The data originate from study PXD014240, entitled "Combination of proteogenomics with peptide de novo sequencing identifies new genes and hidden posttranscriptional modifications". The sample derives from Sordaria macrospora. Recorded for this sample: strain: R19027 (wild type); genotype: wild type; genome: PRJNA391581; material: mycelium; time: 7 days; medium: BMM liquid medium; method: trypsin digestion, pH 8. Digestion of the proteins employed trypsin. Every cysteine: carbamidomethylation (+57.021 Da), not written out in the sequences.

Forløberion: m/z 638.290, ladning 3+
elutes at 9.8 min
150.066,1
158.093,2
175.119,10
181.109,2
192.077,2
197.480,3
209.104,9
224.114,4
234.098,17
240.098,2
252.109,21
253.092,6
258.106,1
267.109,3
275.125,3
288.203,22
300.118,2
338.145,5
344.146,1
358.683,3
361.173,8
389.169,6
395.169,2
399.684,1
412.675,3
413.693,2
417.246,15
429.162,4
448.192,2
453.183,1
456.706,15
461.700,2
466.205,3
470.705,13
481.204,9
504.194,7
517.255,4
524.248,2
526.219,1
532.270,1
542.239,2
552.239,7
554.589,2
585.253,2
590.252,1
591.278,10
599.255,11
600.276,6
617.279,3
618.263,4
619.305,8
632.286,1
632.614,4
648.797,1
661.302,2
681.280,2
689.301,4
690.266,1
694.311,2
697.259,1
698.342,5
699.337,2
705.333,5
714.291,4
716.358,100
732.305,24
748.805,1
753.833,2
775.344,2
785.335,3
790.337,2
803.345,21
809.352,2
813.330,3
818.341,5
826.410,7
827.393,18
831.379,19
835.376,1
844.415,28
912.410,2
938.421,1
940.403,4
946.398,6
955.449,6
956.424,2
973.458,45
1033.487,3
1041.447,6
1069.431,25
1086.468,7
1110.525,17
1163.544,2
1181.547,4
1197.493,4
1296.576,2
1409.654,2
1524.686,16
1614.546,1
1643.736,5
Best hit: GGHHDLDAHEQPSDELR (firm)
Modified residues: none
Molecular formula: C78H117N27O30
Calculated mass: 1911.8460 Da
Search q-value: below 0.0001
Protein: mRNA N(6)-methyladenine demethylase (SMACR_03476, A0A8S8ZQA7)
Organism: Sordaria macrospora
Neutral mass: 1911.848 Da
Termini: one end was not made by the enzyme
Order not shown by the fragments: none
Labelled peaks:
- y6, 716.358
- y8, 973.458
- y7, 844.415
- b10, 1069.431
- b7, 732.305
- y2, 288.203
- b8, 803.345
- b3, 252.109
- y14^2, 831.379
- y7-NH3, 827.393
- b3-H2O, 234.098
- y9, 1110.525
- y13, 1524.686
- y3, 417.246
- b9^2, 470.705
- b11^2, 599.255
- y10^2, 591.278
- y1, 175.119
- int HDLD, 481.204
- int AH, 209.104
- a4, 361.173
- y5, 619.305
- b5, 504.194
- y7-H2O, 826.410
- y8-H2O, 955.449
- a10, 1041.447
- int HD, 253.092
- b4, 389.169
- y15^3, 600.276
- y12^2, 705.333
- y14-H2O, 1643.736
- int AHE, 338.145
- y6-H2O, 698.342
- b9, 940.403
- b11, 1197.493
- a3, 224.114
- int PSDE, 429.162
- y10, 1181.547
- b7-H2O, 714.291
- prec-NH3^3, 632.614
- int AHEQ, 466.205
- y6^2, 358.683
- b15^2, 813.330
- int HH, 275.125
- b6, 617.279
- b8-H2O, 785.335
- int HE, 267.109
- y1-NH3, 158.093
- y11, 1296.576
- y8-NH3, 956.424
- a8, 775.344
- int AH-CO, 181.109
- y14^3, 554.589
- y10-H2O, 1163.544
- int EQ-H2O, 240.098
- y6-NH3, 699.337
- y12, 1409.654
- b9-H2O^2, 461.700
- int PSD, 300.118
- a9, 912.410
- int HEQ, 395.169
- y11^2, 648.797
- y4, 532.270
- b11-H2O^2, 590.252
- b10-H2O^2, 526.219
- int EQ, 258.106
- b14^2, 748.805
- prec-H2O^3, 632.286
- int DLD, 344.146